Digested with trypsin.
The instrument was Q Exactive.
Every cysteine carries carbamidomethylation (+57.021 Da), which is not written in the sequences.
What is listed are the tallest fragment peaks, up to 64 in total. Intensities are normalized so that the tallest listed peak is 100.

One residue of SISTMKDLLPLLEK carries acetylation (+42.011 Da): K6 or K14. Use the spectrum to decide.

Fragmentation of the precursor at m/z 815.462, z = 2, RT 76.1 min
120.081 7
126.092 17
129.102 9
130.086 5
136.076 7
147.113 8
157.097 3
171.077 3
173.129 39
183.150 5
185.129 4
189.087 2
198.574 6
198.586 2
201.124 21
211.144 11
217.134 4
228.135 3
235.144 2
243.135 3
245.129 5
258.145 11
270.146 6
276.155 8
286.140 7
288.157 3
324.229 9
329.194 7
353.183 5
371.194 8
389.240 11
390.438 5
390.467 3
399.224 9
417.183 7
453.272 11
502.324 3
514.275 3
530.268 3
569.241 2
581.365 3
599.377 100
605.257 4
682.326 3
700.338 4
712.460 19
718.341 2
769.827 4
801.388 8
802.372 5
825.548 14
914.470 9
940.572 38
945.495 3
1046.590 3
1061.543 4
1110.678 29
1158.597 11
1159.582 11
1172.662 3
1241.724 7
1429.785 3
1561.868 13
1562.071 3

With the modification on K6 there is a fit to y5 at 599.377, y6 at 712.460 and y8 at 940.572; with it on K14 there is not. So it is K6: SISTMK[Acetyl]DLLPLLEK.

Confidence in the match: fairly high
Peak annotations:
y1 147.113
y2 276.155
y3 389.240
y4 502.324
y5 599.377
y6 712.460
y7 825.548
y8 940.572
y9 1110.678
y10 1241.724
b2 201.124
b3 288.157
y1-H2O 129.102
y1-NH3 130.086
y2-H2O 258.145
y5-H2O 581.365
b3-H2O 270.146
b4-H2O 371.194
a2 173.129
internal ST-H2O 171.077
internal LP-CO 183.150
internal ST 189.087
internal LP 211.144
internal LE 243.135
internal K[Acetyl]D 286.140
internal LLP 324.229
internal K[Acetyl]DL 399.224
internal MK[Acetyl]D 417.183
internal PLLE 453.272
internal MK[Acetyl]DL 530.268
immonium K(ac)-NH3 126.092